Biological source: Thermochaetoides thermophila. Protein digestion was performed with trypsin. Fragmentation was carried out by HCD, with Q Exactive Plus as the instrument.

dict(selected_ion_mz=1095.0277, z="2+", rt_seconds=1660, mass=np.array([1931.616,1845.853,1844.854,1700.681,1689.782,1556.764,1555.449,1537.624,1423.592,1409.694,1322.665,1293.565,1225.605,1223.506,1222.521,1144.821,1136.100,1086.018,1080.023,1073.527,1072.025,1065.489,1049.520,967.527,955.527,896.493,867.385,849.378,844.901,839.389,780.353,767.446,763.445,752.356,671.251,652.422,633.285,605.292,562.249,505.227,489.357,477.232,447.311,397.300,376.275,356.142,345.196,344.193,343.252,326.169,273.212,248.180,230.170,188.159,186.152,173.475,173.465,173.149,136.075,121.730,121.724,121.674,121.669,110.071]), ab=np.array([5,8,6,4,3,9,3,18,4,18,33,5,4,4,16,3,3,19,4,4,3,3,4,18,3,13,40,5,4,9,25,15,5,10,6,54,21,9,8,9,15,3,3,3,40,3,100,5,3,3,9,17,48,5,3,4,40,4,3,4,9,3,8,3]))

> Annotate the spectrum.
376.275 [y1], 489.357 [y2], 652.422 [y3], 767.446 [y4], 896.493 [y5], 967.527 [y6], 1225.605 [y8], 1322.665 [y9], 1409.694 [y10], 1556.764 [y11], 1844.854 [y14], 345.196 [b1], 505.227 [b2], 562.249 [b3], 633.285 [b4], 780.353 [b5], 867.385 [b6], 1222.521 [b9], 1293.565 [b10], 1537.624 [b12], 1700.681 [b13], 849.378 [b6-H2O], 477.232 [a2], 605.292 [a4], 752.356 [a5], 839.389 [a6], 1086.018 [prec-H2O^2], 356.142 [int. PEE], 671.251 [int. PEEAED], 136.075 [immonium Y], 230.170 [whole tag], 1845.853 [y14 isotope]

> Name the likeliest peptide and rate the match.
(+229.16)-N(+0.98)C(+57.02)GAFSPEEAEDYLK(+229.16)
Probability: 99%

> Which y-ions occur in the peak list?
y1, y2, y3, y4, y5, y6, y8, y9, y10, y11 and y14.